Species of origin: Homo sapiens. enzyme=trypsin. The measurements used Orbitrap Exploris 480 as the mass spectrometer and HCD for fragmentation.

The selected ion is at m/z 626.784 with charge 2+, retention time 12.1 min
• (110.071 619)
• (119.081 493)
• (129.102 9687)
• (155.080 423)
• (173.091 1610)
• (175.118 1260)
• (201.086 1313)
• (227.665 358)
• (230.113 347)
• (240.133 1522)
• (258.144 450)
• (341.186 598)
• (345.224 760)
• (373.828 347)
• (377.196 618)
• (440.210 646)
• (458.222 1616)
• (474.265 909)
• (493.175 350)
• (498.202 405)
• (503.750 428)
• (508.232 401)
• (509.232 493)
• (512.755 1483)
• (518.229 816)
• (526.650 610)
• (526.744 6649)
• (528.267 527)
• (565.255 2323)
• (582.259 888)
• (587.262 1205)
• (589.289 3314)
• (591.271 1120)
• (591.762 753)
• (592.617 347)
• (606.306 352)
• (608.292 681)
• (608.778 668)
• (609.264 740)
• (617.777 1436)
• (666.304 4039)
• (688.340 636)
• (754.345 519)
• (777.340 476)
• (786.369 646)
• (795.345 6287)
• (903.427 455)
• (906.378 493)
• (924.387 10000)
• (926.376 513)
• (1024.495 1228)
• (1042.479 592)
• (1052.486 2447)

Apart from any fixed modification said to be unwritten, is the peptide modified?
No modifications to list.

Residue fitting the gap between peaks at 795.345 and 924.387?
It works out to 129.042, which fits glutamate (E) (residue mass 129.043).

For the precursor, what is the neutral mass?
M = (m/z − 1.00728) × 2 = 1251.553 Da.

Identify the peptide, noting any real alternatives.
{"AEKEETGMAMR": "confident, 99%"}

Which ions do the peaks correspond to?
173.091 -> a2, 175.118 -> y1, 201.086 -> b2, 240.133 -> int EK-18, 258.144 -> int EK, 377.196 -> y3, 440.210 -> b4-18, 458.222 -> b4, 508.232 -> y4, 518.229 -> y9-17^2, 526.744 -> y9^2, 565.255 -> y5, 582.259 -> y10-18^2, 587.262 -> b5, 591.271 -> y10^2, 617.777 -> precursor-18^2, 666.304 -> y6, 777.340 -> y7-18, 795.345 -> y7, 906.378 -> y8-18, 924.387 -> y8, 1052.486 -> y9

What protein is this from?
Protein-glutamine gamma-glutamyltransferase 2 (TGM2, P21980), residues 466 to 476.

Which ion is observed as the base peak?
m/z 924.387: y8, the last 8 residues (EETGMAMR), charge 1+.

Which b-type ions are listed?
b2, b4 and b5.